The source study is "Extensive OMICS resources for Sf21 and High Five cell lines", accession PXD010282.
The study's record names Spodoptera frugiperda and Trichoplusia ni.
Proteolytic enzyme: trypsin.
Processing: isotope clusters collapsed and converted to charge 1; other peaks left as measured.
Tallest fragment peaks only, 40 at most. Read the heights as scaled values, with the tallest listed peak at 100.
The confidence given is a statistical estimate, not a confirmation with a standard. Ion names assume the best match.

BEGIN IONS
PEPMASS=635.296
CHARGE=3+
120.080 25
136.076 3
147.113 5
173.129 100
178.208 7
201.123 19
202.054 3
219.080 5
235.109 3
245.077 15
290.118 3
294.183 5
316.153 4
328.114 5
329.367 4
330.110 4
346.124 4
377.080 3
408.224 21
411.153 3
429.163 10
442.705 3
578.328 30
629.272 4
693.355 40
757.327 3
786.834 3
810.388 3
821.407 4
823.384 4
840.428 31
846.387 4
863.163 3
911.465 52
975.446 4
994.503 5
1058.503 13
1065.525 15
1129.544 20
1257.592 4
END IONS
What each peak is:
147.113	y(1) +K
294.183	y(2) +F
408.224	y(3) +N
578.328	y(5) +GI
693.355	y(6) +D
840.428	y(7) +F
911.465	y(8) +A
1058.503	y(9) +M(+15.99)
1129.544	y(10) +A
1257.592	y(11) +Q
201.123	b(2) +SI
316.153	b(3) +D
846.387	b(8)
994.503	y(9)-CH4SO
629.272	b(6)-H2O
757.327	b(7)-H2O
173.129	a(2)
219.080	internal AM(+15.99)
245.077	internal DE
290.118	internal AM(+15.99)A
328.114	internal DET-H2O
346.124	internal DET
120.080	Imm-F
Call: SIDETTQAM(+15.99)AFDGINFK - almost certain
Molecular formula: C82H126N20O30S; Calculated monoisotopic mass: 1902.8669 Da; Matched intensity: 84%; Cleavages seen: 12 of 16; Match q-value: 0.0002; Precursor neutral mass: 1902.866 Da